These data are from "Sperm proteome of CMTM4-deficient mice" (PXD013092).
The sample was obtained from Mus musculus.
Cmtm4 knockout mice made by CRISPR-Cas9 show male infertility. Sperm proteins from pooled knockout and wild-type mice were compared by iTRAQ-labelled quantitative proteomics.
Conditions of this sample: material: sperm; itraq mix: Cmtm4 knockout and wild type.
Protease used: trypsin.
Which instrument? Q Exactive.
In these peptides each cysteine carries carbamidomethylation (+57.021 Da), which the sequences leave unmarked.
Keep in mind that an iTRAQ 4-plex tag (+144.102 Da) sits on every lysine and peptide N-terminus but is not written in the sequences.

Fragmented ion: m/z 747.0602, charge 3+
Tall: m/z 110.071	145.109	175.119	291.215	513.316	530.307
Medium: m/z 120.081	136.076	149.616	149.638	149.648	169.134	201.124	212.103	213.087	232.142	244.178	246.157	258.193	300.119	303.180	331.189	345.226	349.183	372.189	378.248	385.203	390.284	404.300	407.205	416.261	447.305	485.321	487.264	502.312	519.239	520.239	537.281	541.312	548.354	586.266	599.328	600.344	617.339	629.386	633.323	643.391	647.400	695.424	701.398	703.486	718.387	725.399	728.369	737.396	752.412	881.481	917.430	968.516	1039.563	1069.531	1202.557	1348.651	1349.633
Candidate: GTPIPDSSSTLASGEFTGVK (confidence 99%)
Calculated mass: 2238.1623 Da | Precursor error: -1.6 ppm | Cleavages seen: 11 of 19 | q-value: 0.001 | Taxon: Mus musculus | Measured neutral mass: 2238.159 Da
Assignments: 120.08 [imm(F)]; 145.11 [intact tag]; 291.22 [y1]; 300.12 [PDS internal]; 303.18 [b2]; 390.28 [y2]; 447.31 [y3]; 485.32 [a4]; 513.32 [b4]; 548.35 [y4]; 695.42 [y5]; 725.40 [b6]; 881.48 [y7]; 968.52 [y8]; 1039.56 [y9]; 1069.53 [b10-H2O]